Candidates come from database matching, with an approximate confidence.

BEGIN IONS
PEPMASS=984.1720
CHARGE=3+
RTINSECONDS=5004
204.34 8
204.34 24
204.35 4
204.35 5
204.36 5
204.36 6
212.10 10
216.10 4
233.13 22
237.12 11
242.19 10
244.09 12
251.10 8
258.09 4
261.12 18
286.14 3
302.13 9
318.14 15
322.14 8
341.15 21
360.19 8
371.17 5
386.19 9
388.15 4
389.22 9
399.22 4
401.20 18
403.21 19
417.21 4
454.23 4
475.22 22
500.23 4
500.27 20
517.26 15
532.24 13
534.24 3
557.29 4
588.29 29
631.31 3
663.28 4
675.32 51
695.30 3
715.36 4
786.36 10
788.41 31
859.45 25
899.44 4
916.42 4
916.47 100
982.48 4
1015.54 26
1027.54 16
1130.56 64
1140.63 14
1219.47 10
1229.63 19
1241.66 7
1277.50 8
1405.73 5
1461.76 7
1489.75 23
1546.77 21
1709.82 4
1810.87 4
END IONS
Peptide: LKPTSLSDNAITYGPYVDVGALSANPMR
Certainty: 99%
Modified residues: none
Elemental formula: C130H208N34O42S
Precursor error: +1.2 ppm
Backbone bonds with an ion: 16 of 27
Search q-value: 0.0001
Measured neutral mass: 2949.494 Da
Fragment matches:
m/z 212.10: int NP
m/z 233.13: int PY-CO
m/z 242.19: b2
m/z 261.12: int PY
m/z 286.14: y5-NH3^2
m/z 318.14: int YGP
m/z 322.14: int TYG
m/z 360.19: int PYV
m/z 386.19: y3-NH3
m/z 388.15: int SDNA
m/z 399.22: int PTSL
m/z 403.21: y3
m/z 417.21: int GPYV
m/z 475.22: int PYVD
m/z 500.23: y4-NH3
m/z 517.26: y4
m/z 588.29: y5
m/z 631.31: int PYVDVG
m/z 675.32: y6
m/z 788.41: y7
m/z 859.45: y8
m/z 899.44: y9-NH3
m/z 916.47: y9
m/z 1015.54: y10
m/z 1027.54: b10
m/z 1130.56: y11
m/z 1140.63: b11
m/z 1229.63: y12
m/z 1461.76: b14
m/z 1489.75: y14
m/z 1546.77: y15
m/z 1709.82: y16
m/z 1810.87: y17

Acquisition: Digestion protease: trypsin. Instrument for these spectra: Q Exactive.